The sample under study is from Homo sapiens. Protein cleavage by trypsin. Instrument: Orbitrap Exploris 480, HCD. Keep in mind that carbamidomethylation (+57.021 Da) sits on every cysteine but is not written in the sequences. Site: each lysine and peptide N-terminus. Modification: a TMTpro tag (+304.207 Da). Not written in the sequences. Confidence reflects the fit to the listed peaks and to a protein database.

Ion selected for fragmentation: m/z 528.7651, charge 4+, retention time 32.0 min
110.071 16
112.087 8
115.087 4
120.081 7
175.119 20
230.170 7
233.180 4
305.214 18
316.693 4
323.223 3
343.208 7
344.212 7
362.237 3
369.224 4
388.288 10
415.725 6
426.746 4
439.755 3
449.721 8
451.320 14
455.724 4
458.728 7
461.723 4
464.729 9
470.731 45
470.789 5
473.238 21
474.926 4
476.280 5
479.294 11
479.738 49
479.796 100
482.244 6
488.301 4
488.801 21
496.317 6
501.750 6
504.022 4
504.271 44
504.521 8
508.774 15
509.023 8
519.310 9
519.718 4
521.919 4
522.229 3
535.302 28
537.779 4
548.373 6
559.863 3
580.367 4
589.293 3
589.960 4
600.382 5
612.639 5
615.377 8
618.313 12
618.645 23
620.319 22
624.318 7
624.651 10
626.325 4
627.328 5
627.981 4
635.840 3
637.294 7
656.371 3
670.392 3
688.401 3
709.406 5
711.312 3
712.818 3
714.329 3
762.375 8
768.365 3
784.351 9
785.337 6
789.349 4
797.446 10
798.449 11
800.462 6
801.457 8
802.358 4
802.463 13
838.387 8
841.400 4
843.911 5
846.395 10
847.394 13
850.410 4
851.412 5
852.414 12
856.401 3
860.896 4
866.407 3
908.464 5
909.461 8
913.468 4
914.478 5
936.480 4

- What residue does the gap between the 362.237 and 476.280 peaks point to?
  Here the gap is 114.043, a match for asparagine (N) with its residue mass of 114.043.

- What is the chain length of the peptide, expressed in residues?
  Length: 12 residues.

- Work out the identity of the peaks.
  112.087 = R-NH3 immonium; 120.081 = F immonium; 305.214 = tag ion; 316.693 = b3²⁺; 362.237 = b1; 415.725 = b5-H3PO4²⁺; 451.320 = y1; 473.238 = b6-H3PO4²⁺; 476.280 = b2; 501.750 = b7-H3PO4²⁺; 504.271 = p-H3PO4⁴⁺; 504.521 = p-H3PO4⁴⁺ 13C; 522.229 = b6²⁺; 535.302 = y6²⁺; 580.367 = y2; 627.328 = y8-H3PO4²⁺; 709.406 = y3

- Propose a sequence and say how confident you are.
  GNRES(ph)DGFREEK - 99%

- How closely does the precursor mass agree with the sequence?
  From the calculated m/z, 528.7646, an error of +0.9 ppm follows.